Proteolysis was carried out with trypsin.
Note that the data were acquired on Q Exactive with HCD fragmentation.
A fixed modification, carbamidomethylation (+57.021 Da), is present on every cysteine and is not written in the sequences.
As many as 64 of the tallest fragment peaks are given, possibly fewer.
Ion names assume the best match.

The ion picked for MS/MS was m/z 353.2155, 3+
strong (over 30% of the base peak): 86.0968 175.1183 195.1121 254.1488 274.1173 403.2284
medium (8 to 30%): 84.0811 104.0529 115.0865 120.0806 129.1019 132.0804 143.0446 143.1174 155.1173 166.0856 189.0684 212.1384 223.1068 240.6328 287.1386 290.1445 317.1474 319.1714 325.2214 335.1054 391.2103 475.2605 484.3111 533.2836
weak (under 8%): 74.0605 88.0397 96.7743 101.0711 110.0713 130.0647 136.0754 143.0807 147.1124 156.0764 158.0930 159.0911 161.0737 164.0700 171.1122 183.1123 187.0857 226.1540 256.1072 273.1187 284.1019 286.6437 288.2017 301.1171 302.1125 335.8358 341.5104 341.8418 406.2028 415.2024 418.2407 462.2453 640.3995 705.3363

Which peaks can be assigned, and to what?
175.1183: y1; 319.1714: y3; 418.2407: y4; 475.2605: y5; 484.3111: b4; 640.3995: b6; 158.0930: y1-NH3; 84.0811: immonium K-NH3; 86.0968: immonium L/I

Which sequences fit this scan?
KLEIVGVGSR
Posterior probability: 98%

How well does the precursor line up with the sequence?
Calculated m/z: 353.2170; error: -4.2 ppm.

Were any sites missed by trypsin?
The enzyme failed to cut after K1, giving a count of 1.